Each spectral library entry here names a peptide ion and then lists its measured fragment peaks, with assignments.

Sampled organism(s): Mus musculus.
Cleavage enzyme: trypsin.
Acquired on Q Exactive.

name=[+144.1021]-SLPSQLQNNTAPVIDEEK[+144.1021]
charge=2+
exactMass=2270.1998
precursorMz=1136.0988
M/Z;rel. int. %;Ion
973.532;100;y7
291.214;86;y1
549.300;75;y3
232.141;62;b1
345.225;54;b2
420.256;52;y2
664.327;49;y4
777.410;44;y5
531.289;43;y3-H2O
313.150;42;internal-PSQ
657.368;40;b5
145.109;32;tag ion
295.140;31;internal-PSQ-H2O
402.246;27;y2-H2O
1044.569;27;y8
639.356;24;b5-H2O
1092.693;23;
317.230;22;a2
426.233;22;internal-LPSQ
529.309;22;b4
197.128;18;internal-PV
770.448;17;b6
546.337;16;
629.373;16;a5
204.146;15;a1
149.646;14;
425.239;13;internal-PVID
214.130;13;
169.133;12;internal-PV-CO
511.299;12;b4-H2O
554.288;11;
149.614;10;
924.458;10;
101.071;9;Imm-Q
898.512;8;b7
876.485;8;y6
431.202;8;
228.182;8;
923.462;8;
216.097;7;internal-SQ
185.092;7;internal-PS
398.239;7;
1012.552;7;b8
214.155;7;
955.518;6;y7-H2O
423.162;6;
1146.619;6;y9 iso1
149.655;6;
1145.617;6;y9
327.216;6;b2-H2O
501.316;6;a4
528.327;6;
513.280;5;
1259.665;5;y10
138.054;5;
149.603;5;
281.151;5;
494.198;5;
477.293;5;
1109.569;5;b9-NH3
501.275;5;
646.313;5;y4-H2O
741.389;5;
167.082;5;internal-PS-H2O
742.455;5;a6
611.365;5;
1484.728;5;y12-NH3
661.344;5;
340.125;5;
235.119;4;
1052.305;4;
443.261;4;
833.667;4;
715.001;4;
1312.938;4;
168.065;4;
343.732;4;
627.363;4;
149.665;4;
351.699;4;
179.731;4;
149.686;4;
190.443;4;
149.696;3;
150.695;3;
113.479;2;
120.661;2;
Assignment confidence: 90%